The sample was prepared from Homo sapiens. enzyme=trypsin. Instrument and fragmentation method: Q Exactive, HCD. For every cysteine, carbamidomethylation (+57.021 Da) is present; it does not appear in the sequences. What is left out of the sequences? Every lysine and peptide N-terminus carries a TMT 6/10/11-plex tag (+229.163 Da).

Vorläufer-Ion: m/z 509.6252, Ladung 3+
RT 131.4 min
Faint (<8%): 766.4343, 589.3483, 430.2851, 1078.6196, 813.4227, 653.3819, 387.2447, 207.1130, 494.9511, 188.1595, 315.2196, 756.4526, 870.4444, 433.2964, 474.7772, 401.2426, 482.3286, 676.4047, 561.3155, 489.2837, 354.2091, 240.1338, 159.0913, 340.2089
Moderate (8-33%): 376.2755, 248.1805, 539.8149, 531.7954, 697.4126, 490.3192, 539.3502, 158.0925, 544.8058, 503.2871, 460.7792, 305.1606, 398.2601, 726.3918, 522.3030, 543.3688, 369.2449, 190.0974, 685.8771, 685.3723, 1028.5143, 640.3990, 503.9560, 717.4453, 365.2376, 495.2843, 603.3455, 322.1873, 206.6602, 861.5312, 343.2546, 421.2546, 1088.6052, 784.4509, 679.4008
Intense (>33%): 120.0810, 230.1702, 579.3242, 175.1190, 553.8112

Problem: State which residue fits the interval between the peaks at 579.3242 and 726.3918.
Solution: The observed gap, 147.0676, agrees with the residue mass of phenylalanine (F), 147.0684.

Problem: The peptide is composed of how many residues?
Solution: It has 12 residues.

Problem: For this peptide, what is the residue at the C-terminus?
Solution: R, that is, arginine.

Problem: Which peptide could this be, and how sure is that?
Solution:
* RIGTGSFGTVFR [0.99]

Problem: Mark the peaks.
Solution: 120.0810: immonium F | 158.0925: y1-NH3 | 175.1190: y1 | 230.1702: cleaved tag | 305.1606: y2-NH3 | 322.1873: y2 | 401.2426: b6++ | 421.2546: y3 | 474.7772: b7++ | 482.3286: b2-NH3 | 503.2871: b8++ | 522.3030: y4 | 539.3502: b3-NH3 | 544.8058: b9-H2O++ | 553.8112: b9++ | 561.3155: y5-H2O | 579.3242: y5 | 603.3455: b10++ | 640.3990: b4-NH3 | 697.4126: b5-NH3 | 726.3918: y6 | 784.4509: b6-NH3 | 813.4227: y7 | 870.4444: y8 | 1028.5143: y10 | 1088.6052: b9-H2O

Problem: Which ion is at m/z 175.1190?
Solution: Peak at m/z 175.1190, assigned y1: the last residue (R), charge 1+.

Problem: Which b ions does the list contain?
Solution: b6, b7, b8, b9 and b10.

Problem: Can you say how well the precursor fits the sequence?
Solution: Calc. m/z 509.6262, error -2.0 ppm.